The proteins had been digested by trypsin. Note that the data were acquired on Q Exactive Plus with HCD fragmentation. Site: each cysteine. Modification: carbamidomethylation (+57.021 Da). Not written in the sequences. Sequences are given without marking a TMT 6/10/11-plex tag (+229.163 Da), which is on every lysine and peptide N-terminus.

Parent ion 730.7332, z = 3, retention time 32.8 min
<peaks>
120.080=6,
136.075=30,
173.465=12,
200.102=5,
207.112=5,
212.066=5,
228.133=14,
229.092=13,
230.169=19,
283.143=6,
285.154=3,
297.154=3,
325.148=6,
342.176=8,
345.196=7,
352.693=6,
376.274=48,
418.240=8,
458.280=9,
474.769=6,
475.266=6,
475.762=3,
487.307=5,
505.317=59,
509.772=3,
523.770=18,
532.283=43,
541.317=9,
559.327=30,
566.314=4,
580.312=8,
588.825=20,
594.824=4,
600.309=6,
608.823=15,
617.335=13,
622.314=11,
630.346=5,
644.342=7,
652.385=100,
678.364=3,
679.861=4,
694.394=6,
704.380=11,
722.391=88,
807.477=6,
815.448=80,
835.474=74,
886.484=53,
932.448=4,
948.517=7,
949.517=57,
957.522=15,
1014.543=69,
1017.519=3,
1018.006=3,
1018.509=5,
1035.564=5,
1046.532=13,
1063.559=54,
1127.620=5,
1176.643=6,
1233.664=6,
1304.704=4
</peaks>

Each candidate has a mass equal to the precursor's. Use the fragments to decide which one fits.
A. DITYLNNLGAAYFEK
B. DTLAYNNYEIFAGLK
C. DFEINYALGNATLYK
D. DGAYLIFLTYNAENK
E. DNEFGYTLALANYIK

A, that is, DITYLNNLGAAYFEK.

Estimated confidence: very strong
Annotation: 120.080: F immonium; 136.075: Y immonium; 200.102: int GAA; 228.133: int LN; 229.092: int NN; 230.169: intact tag; 285.154: int NLG; 342.176: int LNN; 345.196: b1; 376.274: y1; 458.280: b2; 487.307: y2-H2O; 505.317: y2; 541.317: b3-H2O; 559.327: b3; 652.385: y3; 678.364: y10++; 694.394: a4; 704.380: b4-H2O; 722.391: b4; 807.477: a5; 815.448: y4; 835.474: b5; 886.484: y5; 949.517: b6; 957.522: y6; 1014.543: y7; 1035.564: a7; 1046.532: b7-NH3; 1063.559: b7; 1127.620: y8; 1176.643: b8; 1233.664: b9; 1304.704: b10